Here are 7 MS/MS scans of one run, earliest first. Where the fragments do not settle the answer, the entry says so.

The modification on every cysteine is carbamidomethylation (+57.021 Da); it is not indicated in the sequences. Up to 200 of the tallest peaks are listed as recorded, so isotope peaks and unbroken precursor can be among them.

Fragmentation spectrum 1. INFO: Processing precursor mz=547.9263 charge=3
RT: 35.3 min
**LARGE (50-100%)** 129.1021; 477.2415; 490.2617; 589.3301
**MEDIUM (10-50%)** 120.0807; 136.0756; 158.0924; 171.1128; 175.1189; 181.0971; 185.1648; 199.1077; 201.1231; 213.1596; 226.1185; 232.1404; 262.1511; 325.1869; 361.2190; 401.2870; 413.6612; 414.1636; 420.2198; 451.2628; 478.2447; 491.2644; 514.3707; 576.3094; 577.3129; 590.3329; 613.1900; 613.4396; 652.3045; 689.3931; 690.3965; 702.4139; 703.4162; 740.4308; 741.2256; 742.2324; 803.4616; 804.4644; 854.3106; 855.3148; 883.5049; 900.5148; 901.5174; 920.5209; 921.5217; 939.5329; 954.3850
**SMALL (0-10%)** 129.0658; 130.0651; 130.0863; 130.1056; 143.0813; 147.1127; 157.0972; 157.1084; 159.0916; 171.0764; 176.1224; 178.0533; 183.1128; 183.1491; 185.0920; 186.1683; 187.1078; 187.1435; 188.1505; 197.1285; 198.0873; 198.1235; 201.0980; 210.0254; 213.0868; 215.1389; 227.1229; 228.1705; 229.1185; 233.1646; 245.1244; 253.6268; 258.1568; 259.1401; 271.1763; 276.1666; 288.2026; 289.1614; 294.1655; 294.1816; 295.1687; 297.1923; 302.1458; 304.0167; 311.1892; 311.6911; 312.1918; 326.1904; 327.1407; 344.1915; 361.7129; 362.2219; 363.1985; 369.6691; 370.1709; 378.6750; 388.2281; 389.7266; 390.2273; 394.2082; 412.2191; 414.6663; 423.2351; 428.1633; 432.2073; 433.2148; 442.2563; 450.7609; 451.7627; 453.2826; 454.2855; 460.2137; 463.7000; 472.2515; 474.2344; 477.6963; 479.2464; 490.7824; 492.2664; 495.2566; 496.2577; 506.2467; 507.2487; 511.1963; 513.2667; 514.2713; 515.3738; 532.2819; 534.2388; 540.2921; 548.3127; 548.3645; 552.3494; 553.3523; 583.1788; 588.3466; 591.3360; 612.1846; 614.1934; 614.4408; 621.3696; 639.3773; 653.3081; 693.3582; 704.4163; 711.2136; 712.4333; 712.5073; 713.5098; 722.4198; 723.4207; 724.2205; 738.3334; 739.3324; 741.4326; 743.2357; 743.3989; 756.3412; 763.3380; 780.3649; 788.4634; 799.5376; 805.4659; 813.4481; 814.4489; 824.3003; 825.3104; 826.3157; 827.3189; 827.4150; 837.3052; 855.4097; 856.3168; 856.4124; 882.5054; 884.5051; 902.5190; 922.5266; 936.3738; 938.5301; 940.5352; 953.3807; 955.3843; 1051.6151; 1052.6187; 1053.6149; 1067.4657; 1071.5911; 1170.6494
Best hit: KSDIDEIVLVGGSTR with an iron(III) ion in place of three protons (+52.911 Da); the site is not settled
Estimated confidence: 90%
Source protein: Endoplasmic reticulum chaperone BiP (HSPA5, P11021) | Position in protein: 353-367
Fragment matches:
157.1084  y1-H2O
158.0924  y1-NH3
175.1189  y1
176.1224  y1 isotope
198.1235  b2-H2O
199.1077  b2-NH3
258.1568  y2-H2O
259.1401  y2-NH3
276.1666  y2
363.1985  y3
420.2198  y4
460.2137  y5-NH3
477.2415  y5
478.2447  y5 isotope
479.2464  y5 2nd isotope
576.3094  y6
577.3129  y6 isotope
612.1846  b5
689.3931  y7
690.3965  y7 isotope
741.2256  b6
742.2324  b6 isotope
743.2357  b6 2nd isotope
788.4634  y8
826.3157  a7
827.3189  a7 isotope
854.3106  b7
855.3148  b7 isotope
856.3168  b7 2nd isotope
953.3807  b8

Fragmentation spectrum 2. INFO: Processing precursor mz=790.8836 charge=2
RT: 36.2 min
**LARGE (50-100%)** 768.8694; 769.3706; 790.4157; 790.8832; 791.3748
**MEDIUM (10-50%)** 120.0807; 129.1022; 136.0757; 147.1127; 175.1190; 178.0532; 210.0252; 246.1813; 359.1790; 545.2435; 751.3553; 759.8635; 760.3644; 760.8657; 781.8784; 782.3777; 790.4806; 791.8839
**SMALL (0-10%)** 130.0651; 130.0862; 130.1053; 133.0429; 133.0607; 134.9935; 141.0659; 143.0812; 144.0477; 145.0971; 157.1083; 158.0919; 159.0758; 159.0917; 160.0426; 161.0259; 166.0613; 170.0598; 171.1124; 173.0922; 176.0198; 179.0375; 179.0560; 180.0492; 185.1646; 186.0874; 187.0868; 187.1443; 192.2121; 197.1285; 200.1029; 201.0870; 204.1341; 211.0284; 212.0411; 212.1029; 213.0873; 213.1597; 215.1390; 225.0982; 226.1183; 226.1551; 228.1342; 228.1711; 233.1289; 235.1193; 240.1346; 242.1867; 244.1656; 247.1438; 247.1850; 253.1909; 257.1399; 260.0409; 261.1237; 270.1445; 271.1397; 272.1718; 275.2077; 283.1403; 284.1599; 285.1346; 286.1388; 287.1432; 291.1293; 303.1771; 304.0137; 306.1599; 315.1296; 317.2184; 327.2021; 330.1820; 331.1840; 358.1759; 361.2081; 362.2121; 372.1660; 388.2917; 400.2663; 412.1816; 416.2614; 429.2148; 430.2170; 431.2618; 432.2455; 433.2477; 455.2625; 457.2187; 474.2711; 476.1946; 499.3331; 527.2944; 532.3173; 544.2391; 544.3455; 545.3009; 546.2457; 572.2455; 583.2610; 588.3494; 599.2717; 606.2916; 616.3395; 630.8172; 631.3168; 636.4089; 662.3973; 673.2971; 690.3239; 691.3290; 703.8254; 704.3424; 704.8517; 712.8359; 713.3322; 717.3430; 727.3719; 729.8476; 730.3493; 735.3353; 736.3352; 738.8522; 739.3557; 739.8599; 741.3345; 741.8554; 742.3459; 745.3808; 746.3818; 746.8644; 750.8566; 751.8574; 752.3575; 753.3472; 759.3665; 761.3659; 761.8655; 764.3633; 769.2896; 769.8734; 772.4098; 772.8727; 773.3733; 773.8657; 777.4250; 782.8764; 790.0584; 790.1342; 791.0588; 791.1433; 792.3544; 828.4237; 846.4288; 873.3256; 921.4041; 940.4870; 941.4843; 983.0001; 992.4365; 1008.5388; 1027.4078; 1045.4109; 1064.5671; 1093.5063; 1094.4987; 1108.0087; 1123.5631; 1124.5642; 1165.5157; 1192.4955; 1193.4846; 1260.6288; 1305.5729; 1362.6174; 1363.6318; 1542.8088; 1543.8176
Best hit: AQALAIETEAELQR with a calcium ion in place of two protons (+37.947 Da); the site is not settled
Estimated confidence: 40%
Alternative assignments: another sequence or form 60%
Fragment matches:
157.1083  y1-H2O
158.0919  y1-NH3
175.1190  y1
200.1029  b2
271.1397  b3
303.1771  y2
416.2614  y3
455.2625  b5
527.2944  y4-H2O
545.3009  y4
599.2717  y10++
616.3395  y5
727.3719  y6-H2O
735.3353  b7
736.3352  b7 isotope
745.3808  y6
746.3818  y6 isotope
781.8784  parent-H2O++
782.3777  parent-H2O++ isotope
782.8764  parent-H2O++ 2nd isotope
790.8832  parent++
828.4237  y7-H2O
846.4288  y7

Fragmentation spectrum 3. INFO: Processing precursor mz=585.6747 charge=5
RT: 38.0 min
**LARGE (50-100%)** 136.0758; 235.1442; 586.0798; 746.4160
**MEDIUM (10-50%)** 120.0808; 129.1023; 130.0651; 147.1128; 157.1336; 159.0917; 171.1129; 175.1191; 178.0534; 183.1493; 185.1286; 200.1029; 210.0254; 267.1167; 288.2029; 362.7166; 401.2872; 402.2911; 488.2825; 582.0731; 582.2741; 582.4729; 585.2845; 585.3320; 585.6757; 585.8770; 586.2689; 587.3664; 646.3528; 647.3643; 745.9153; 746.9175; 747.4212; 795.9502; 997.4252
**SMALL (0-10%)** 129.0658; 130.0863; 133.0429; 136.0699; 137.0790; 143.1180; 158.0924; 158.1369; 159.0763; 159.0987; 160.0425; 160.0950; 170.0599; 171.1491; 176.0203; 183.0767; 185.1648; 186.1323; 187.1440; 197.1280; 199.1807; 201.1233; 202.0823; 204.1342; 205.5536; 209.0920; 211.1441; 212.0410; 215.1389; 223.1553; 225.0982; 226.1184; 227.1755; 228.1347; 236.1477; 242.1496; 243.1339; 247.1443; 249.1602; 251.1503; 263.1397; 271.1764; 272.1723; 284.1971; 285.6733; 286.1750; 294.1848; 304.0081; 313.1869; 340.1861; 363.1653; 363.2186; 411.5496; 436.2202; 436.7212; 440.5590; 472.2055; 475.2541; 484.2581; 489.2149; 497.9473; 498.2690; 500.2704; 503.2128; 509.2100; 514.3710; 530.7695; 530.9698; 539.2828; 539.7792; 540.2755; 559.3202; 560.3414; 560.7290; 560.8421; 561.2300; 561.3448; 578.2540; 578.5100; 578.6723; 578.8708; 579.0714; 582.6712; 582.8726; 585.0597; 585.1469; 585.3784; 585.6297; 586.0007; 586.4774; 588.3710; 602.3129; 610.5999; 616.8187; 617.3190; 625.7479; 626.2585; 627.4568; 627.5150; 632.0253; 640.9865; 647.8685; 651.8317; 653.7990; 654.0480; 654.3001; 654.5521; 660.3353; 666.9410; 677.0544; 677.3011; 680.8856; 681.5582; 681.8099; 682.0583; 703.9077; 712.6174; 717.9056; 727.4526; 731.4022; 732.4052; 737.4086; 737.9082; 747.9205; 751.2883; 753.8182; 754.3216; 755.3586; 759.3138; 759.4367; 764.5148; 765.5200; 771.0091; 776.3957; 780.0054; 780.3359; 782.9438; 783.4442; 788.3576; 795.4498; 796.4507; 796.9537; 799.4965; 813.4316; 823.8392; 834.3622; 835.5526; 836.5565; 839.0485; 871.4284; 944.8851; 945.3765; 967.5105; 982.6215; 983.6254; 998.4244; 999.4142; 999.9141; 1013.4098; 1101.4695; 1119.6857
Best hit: ALQPLEEGEDEEKVSHQAGDHWLIR plus a calcium ion in place of two protons (+37.947 Da), site not determined
Estimated confidence: 90%
Source protein: Major vault protein (MVP, Q14764) | Position in protein: 336-360
Fragment matches:
157.1336  a2
158.0924  y1-NH3
158.1369  a2 isotope
159.0917  imm(W)
160.0950  imm(W) isotope
175.1191  y1
185.1286  b2
186.1323  b2 isotope
242.1496  y5+++
271.1764  y2-NH3
285.6733  y4-NH3++
286.1750  y4-NH3++ isotope
288.2029  y2
294.1848  y4++
313.1869  b3
362.7166  y5++
363.2186  y5++ isotope
401.2872  y3
402.2911  y3 isotope
411.5496  y10+++
440.5590  y11+++
475.2541  y8-H2O++
484.2581  y8++
539.2828  y9-H2O++
539.7792  y9-NH3++
582.0731  parent-H2O^5
582.2741  parent-NH3^5
582.4729  parent-NH3^5 isotope
582.6712  parent-NH3^5 2nd isotope
582.8726  parent-NH3^5 3rd isotope
585.6757  parent^5
585.8770  parent^5 isotope
586.0798  parent^5 2nd isotope
587.3664  y4
588.3710  y4 isotope
602.3129  y15+++
610.5999  b16+++
616.8187  y10++
617.3190  y10++ isotope
660.3353  y11++
753.8182  b13++
754.3216  b13++ isotope
780.0054  b21+++
780.3359  b21+++ isotope
839.0485  y21+++
967.5105  y8

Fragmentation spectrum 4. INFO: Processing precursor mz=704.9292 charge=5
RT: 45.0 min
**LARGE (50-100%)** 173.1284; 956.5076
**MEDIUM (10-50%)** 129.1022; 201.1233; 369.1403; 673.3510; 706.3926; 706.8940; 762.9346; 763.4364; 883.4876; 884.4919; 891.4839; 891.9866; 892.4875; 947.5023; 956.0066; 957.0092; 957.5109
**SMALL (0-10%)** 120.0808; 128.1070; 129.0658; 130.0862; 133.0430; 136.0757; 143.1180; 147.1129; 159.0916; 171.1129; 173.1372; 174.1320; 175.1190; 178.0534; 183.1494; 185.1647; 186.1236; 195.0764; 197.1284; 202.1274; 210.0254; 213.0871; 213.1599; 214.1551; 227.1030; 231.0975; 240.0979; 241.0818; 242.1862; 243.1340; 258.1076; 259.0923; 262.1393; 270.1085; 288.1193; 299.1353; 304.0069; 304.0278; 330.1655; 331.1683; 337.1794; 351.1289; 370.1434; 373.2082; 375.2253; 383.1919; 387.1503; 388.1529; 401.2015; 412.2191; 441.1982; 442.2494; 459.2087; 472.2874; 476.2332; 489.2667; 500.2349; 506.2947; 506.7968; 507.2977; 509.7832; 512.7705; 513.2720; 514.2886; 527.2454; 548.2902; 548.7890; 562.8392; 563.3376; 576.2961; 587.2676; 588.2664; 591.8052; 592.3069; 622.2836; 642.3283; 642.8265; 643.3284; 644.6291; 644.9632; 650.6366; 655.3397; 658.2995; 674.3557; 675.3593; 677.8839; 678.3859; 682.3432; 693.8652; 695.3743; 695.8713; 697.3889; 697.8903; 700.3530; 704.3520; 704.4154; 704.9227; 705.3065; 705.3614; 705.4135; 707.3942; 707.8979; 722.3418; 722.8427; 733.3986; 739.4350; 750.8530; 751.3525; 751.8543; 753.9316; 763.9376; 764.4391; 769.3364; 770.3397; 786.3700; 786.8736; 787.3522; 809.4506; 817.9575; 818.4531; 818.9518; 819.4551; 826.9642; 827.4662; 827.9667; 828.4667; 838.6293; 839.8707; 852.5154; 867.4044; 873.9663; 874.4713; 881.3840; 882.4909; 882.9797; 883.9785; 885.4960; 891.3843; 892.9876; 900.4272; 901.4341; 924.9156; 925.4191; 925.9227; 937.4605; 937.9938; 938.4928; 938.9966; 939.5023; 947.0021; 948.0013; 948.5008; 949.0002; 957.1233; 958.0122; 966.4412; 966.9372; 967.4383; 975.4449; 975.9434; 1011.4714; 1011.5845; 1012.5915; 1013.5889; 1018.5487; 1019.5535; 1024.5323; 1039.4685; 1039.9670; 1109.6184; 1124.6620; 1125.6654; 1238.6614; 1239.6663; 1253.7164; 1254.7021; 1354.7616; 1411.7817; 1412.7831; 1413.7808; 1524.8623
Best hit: GLTEGLHGFHVHEFGDN[Deamidated]TAGCTSAGPHFNPLSR
Estimated confidence: 65%
Alternative assignments: another sequence or form 35%
Fragment matches:
120.0808  imm(F)
133.0430  imm(C(cam))
143.1180  a2
171.1129  b2
175.1190  y1
373.2082  a4
383.1919  b8++
401.2015  b4
472.2874  y4
512.7705  y9++
513.2720  y9++ isotope
548.2902  y10++
548.7890  y10++ isotope
591.8052  y11++
592.3069  y11++ isotope
642.3283  y12++
642.8265  y12++ isotope
643.3284  y12++ 2nd isotope
650.6366  b18+++
704.9227  parent^5
722.3418  y13++
722.8427  y13++ isotope
733.3986  y6
750.8530  y14++
751.3525  y14++ isotope
751.8543  y14++ 2nd isotope
786.3700  y15++
786.8736  y15++ isotope
867.4044  b16++
924.9156  b17++
925.4191  b17++ isotope
925.9227  b17++ 2nd isotope
966.4412  b18-H2O++
966.9372  b18-H2O++ isotope
967.4383  b18-H2O++ 2nd isotope
975.4449  b18++
975.9434  b18++ isotope
1024.5323  y9
1039.4685  b20++
1039.9670  b20++ isotope

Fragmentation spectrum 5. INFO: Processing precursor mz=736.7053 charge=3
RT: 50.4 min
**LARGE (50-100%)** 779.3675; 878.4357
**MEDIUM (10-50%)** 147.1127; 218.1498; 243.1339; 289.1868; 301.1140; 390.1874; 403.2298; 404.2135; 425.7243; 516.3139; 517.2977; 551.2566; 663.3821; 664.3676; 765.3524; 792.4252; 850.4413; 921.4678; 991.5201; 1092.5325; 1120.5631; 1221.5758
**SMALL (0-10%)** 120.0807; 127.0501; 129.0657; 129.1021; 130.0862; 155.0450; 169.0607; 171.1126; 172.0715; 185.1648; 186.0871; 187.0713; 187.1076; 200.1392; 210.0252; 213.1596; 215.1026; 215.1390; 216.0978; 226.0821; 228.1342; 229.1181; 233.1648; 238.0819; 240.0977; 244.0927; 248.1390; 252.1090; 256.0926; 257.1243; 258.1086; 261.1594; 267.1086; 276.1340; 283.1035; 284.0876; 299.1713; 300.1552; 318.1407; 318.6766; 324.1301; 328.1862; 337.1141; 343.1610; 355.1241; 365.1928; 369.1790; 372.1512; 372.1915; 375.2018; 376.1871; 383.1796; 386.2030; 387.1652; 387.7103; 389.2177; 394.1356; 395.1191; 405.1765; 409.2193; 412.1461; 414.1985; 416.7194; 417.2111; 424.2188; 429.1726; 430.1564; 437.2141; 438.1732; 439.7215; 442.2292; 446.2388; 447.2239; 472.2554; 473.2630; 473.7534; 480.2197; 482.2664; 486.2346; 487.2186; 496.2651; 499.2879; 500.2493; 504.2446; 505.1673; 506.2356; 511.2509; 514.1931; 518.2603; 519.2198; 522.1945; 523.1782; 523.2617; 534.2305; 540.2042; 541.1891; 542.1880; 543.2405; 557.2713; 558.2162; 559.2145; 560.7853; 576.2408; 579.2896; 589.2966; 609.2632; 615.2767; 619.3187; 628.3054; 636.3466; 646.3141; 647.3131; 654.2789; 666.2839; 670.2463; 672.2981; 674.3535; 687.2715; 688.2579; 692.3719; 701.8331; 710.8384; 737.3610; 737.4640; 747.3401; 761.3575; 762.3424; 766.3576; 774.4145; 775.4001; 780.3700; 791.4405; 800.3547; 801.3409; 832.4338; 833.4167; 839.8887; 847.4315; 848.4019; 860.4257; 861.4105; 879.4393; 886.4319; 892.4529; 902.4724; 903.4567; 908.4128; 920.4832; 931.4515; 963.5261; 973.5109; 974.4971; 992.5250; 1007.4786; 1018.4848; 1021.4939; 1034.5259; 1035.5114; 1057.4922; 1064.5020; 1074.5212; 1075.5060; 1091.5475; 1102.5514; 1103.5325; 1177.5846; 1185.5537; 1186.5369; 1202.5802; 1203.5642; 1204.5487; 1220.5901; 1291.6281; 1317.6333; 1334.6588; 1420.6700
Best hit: unknown

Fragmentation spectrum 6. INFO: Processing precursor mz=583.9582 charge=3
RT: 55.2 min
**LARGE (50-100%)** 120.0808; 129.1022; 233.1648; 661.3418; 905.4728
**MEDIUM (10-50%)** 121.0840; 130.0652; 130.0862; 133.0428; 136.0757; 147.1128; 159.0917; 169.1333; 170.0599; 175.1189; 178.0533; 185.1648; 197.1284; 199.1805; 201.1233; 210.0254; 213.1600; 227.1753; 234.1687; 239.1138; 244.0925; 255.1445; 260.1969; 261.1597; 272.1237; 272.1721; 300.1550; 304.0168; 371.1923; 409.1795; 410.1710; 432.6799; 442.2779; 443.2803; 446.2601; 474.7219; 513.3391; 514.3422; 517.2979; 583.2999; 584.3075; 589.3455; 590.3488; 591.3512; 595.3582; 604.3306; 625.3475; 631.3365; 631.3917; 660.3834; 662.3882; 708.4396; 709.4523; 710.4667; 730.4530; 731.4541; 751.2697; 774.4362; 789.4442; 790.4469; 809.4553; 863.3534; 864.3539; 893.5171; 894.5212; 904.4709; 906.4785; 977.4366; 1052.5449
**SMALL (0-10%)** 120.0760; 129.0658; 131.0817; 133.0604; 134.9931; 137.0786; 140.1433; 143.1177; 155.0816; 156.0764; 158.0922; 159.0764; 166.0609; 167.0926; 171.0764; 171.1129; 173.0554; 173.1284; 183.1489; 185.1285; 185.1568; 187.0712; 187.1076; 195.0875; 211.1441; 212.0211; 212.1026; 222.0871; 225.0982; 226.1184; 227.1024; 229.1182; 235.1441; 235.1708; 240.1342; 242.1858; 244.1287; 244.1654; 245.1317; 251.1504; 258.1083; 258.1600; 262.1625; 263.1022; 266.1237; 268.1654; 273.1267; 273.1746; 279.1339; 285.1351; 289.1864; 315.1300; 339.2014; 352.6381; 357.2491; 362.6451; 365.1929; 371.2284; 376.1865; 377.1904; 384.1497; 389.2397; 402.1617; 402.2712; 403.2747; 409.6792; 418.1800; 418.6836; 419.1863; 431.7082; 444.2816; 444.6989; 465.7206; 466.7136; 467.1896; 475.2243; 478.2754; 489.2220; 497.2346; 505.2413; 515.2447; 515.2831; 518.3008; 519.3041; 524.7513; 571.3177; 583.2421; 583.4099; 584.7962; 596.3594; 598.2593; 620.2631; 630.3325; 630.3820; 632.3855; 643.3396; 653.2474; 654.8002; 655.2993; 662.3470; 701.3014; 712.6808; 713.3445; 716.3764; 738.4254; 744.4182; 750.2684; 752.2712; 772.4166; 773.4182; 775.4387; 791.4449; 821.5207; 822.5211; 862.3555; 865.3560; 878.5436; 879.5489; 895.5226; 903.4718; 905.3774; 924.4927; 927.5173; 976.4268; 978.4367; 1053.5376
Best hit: DIKPENLLLGSAGELK plus an iron(III) ion in place of three protons (+52.911 Da), site not determined
Estimated confidence: 90%
Source protein: Aurora kinase A (AURKA, O14965) | Position in protein: 256-271
Fragment matches:
129.1022  y1-H2O
130.0862  y1-NH3
147.1128  y1
201.1233  a2
229.1182  b2
242.1858  y2-H2O
260.1969  y2
339.2014  b3-H2O
371.2284  y3-H2O
389.2397  y3
446.2601  y4
517.2979  y5
518.3008  y5 isotope
519.3041  y5 2nd isotope
604.3306  y6
643.3396  y7-H2O
750.2684  b6
774.4362  y8
775.4387  y8 isotope
863.3534  b7
976.4268  b8

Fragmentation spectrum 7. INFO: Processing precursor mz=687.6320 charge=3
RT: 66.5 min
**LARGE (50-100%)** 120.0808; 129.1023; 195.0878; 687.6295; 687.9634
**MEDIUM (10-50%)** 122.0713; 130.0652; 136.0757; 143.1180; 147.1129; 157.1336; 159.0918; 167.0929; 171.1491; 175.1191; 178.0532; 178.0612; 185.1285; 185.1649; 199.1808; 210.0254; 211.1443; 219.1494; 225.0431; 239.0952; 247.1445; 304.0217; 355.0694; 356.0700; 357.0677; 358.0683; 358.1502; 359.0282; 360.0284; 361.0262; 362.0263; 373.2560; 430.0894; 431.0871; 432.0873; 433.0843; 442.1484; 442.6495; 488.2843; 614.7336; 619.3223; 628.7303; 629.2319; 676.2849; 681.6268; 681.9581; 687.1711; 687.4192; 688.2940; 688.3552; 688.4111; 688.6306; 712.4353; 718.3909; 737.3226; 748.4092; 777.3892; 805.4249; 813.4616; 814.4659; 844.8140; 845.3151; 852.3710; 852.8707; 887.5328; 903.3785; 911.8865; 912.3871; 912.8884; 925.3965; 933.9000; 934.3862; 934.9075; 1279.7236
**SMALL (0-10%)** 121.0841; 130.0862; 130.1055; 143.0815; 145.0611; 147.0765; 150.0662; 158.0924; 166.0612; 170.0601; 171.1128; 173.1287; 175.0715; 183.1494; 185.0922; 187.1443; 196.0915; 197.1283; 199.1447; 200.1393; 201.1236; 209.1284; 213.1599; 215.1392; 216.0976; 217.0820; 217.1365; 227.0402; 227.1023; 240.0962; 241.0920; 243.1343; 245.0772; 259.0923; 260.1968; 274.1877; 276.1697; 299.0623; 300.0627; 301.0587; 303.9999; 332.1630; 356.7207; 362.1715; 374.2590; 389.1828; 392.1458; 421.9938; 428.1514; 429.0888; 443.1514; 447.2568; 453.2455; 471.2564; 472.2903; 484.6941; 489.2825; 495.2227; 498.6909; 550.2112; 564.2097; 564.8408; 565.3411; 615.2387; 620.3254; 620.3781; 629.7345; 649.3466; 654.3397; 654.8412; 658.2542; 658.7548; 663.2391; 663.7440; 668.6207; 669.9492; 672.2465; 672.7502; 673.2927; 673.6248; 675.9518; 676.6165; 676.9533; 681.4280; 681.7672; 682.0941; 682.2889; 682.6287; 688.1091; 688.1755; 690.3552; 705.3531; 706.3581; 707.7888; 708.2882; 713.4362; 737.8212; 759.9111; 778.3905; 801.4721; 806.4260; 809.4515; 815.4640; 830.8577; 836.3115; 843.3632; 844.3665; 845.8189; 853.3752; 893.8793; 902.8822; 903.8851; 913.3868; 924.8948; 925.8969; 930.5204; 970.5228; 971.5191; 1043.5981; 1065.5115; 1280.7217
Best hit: GHYTEGAELMESVMDVVR with a calcium ion in place of two protons (+37.947 Da); the site is not settled
Estimated confidence: 90%
Source protein: Tubulin beta-8 chain (TUBB8, Q3ZCM7) | Position in protein: 104-121
Fragment matches:
136.0757  imm(Y)
158.0924  y1-NH3
167.0929  a2
175.1191  y1
195.0878  b2
196.0915  b2 isotope
274.1877  y2
358.1502  b3
373.2560  y3
374.2590  y3 isotope
442.1484  b8++
442.6495  b8++ isotope
443.1514  b8++ 2nd isotope
471.2564  y4-NH3
488.2843  y4
498.6909  b9++
564.2097  b10++
619.3223  y5
620.3254  y5 isotope
628.7303  b11++
629.2319  b11++ isotope
629.7345  b11++ 2nd isotope
663.2391  b12-H2O++
663.7440  b12-H2O++ isotope
668.6207  y17+++
672.2465  b12++
672.7502  b12++ isotope
673.2927  y11++
681.6268  parent-H2O+++
681.9581  parent-H2O+++ isotope
682.2889  parent-H2O+++ 2nd isotope
682.6287  parent-H2O+++ 3rd isotope
687.6295  parent+++
687.9634  parent+++ isotope
688.2940  parent+++ 2nd isotope
688.6306  parent+++ 3rd isotope
718.3909  y6
737.3226  y13++
737.8212  y13++ isotope
805.4249  y7
806.4260  y7 isotope
843.3632  y15-H2O++
844.8140  b15++
845.3151  b15++ isotope
845.8189  b15++ 2nd isotope
852.3710  y15++
852.8707  y15++ isotope
853.3752  y15++ 2nd isotope
924.8948  y16-H2O++
925.3965  y16-H2O++ isotope
925.8969  y16-H2O++ 2nd isotope
933.9000  y16++
1065.5115  y9

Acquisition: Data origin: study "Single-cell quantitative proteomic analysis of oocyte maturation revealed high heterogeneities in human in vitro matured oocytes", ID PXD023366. The biological material was derived from Homo sapiens. Single-cell label-free proteomics compared human oocytes at the germinal vesicle (immature) stage with metaphase II oocytes matured in vitro or in vivo, to describe protein changes during maturation and heterogeneity of in vitro matured oocytes. Several oocytes were often taken from the same donor. Recorded for this sample: material: oocyte (single cell); time: metaphase II; treatment: in vivo maturation. Proteins were cut into peptides with trypsin. Acquired on Q Exactive HF with HCD.